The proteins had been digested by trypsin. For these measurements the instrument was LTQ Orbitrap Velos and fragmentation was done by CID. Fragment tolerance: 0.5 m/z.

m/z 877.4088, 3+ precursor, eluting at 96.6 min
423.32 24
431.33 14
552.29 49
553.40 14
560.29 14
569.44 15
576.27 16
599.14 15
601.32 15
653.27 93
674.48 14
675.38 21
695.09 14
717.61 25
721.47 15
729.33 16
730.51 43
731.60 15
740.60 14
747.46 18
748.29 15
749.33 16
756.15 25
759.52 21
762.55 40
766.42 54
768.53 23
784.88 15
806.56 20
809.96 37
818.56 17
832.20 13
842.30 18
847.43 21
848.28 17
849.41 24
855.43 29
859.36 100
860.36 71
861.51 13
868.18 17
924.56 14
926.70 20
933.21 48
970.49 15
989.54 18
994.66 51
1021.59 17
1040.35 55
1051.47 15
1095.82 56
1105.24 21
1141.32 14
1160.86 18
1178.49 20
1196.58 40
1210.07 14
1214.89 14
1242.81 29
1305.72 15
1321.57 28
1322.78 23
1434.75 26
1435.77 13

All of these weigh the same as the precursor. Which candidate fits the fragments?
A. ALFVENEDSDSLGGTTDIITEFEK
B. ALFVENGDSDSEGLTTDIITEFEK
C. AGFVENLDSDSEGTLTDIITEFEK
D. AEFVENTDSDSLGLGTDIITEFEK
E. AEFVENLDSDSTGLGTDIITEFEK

ALFVENGDSDSEGLTTDIITEFEK, listed as B. Matched b and y ions by option: 13 for A, 17 for B, 12 for C, 10 for D and 10 for E.

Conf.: 0.90
Annotated peaks:
| m/z | ion |
|---|---|
| 423.32 | y3 |
| 431.33 | b4 |
| 552.29 | y4 |
| 553.40 | y4 isotope |
| 560.29 | b5 |
| 653.27 | y5 |
| 674.48 | b6 |
| 749.33 | y6-NH3 |
| 759.52 | b15-H2O²⁺ |
| 766.42 | y6 |
| 768.53 | b15²⁺ |
| 809.96 | b16-H2O²⁺ |
| 849.41 | y15²⁺ |
| 933.21 | b18²⁺ |
| 989.54 | b19²⁺ |
| 994.66 | y8 |
| 1040.35 | b20²⁺ |
| 1095.82 | y9 or b21-H2O²⁺ |
| 1178.49 | b22²⁺ or y10-H2O |
| 1196.58 | y10 |
| 1242.81 | b23²⁺ |
| 1321.57 | b13 |
| 1434.75 | b14 |
| 1435.77 | b14 isotope |